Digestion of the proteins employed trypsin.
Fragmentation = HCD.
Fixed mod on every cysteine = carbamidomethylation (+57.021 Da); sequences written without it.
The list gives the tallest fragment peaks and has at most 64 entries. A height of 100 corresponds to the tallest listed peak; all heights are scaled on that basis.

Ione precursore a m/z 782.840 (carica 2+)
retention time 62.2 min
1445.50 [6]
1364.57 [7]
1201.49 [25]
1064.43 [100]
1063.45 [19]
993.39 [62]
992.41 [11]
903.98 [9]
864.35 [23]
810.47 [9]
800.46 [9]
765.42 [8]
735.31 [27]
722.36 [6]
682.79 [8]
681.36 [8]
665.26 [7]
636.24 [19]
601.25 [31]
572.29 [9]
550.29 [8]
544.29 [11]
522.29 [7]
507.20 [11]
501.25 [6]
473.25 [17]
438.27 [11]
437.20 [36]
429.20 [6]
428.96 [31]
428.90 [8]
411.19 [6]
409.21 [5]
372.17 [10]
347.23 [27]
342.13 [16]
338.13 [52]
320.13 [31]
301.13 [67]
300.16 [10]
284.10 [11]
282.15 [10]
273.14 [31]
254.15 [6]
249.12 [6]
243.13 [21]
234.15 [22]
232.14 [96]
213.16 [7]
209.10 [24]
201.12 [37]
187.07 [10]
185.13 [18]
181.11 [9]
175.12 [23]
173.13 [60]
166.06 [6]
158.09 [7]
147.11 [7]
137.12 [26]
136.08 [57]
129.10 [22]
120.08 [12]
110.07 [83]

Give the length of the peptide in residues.
It has 13 residues.

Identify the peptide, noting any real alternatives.
- TVYHAEEVQ[+0.9840]CDGR (prob. 0.99)

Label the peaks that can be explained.
175.12 [y1], 232.14 [y2], 507.20 [y4], 636.24 [y5], 735.31 [y6], 864.35 [y7], 993.39 [y8], 1064.43 [y9], 1201.49 [y10], 601.25 [y10 2+], 1364.57 [y11], 682.79 [y11 2+], 201.12 [b2], 501.25 [b4], 572.29 [b5], 158.09 [y1-NH3], 173.13 [a2], 473.25 [a4], 544.29 [a5], 181.11 [int(HA-CO)], 209.10 [int(HA)], 273.14 [int(YH-CO)], 301.13 [int(YH)], 372.17 [int(YHA)], 429.20 [int(AEEV)], 110.07 [Imm-H], 136.08 [Imm-Y]

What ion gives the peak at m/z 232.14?
Ion: y2. m/z: 232.14. Corresponds to the last 2 residues (GR), charge 1+.

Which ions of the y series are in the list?
y1, y2, y4, y5, y6, y7, y8, y9, y10 and y11.

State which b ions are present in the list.
b2, b4 and b5.